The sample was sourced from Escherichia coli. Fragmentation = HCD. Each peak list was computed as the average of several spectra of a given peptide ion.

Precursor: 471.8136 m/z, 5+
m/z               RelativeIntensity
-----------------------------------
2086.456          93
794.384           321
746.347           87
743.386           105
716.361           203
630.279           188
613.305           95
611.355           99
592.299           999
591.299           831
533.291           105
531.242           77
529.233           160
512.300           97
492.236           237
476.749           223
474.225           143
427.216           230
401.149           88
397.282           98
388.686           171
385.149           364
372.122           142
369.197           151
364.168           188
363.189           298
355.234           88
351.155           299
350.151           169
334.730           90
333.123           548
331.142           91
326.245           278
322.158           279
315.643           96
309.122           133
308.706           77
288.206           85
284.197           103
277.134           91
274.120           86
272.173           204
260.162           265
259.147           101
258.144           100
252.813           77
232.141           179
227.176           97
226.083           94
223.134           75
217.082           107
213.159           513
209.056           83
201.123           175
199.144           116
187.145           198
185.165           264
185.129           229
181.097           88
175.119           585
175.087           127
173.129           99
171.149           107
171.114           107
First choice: TRESIEHVLC[+57.0215]NEC[+57.0215]PTC[+57.0215]HGR
Confidence in the match: very strong
Calculated mass: 2354.0314 Da
Explained intensity: 21%
Source protein: Ribonuclease G (rng, P0A9J0)
Residues: 393-411
Organism: Escherichia coli
Order not shown by the fragments: T1-S4, I5-E6, N11-C13
What each peak is: y1 at 175.119, b7^2 at 427.216, b8^2 at 476.749, b6 at 716.361, y5 at 630.279, y6^2 at 364.168, y2 at 232.141, y4 at 529.233, y3 at 369.197, b4 at 474.225, b9^2 at 533.291, y5^2 at 315.643, b10^2 at 613.305